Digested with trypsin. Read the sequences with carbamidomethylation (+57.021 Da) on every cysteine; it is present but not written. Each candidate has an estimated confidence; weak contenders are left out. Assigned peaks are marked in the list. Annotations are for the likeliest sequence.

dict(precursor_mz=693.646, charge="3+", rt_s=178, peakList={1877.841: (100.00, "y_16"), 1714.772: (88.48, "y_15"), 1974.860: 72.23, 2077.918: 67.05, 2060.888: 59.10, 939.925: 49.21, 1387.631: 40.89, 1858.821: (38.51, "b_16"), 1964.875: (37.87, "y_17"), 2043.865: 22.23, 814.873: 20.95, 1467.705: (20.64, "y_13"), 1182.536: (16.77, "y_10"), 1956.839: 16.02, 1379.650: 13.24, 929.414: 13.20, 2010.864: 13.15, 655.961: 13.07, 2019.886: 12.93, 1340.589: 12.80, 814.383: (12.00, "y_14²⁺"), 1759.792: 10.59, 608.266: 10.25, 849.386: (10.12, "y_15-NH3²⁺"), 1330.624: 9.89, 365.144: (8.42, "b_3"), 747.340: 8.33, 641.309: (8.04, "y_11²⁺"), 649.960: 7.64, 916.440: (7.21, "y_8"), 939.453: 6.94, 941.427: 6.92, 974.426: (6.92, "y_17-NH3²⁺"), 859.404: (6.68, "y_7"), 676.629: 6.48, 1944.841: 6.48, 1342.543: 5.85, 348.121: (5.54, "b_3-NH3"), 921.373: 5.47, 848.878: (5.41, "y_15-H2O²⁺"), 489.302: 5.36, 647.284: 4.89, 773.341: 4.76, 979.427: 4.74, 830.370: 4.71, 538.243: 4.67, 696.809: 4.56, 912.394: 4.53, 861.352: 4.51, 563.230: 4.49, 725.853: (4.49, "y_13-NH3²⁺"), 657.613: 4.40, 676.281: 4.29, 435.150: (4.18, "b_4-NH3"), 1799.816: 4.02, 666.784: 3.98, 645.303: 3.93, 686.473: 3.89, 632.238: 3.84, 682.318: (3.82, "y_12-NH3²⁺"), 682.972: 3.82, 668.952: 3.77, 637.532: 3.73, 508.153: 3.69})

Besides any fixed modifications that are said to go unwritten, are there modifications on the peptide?
Negative.

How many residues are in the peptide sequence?
Peptide length = 18 residues.

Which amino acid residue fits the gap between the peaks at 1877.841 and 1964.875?
The gap equals 87.034 and corresponds to serine (S), which has a residue mass of 87.032.

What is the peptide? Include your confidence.
NSYSCSVVHEGLHNHHTT 99%

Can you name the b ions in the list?
b3 and b16.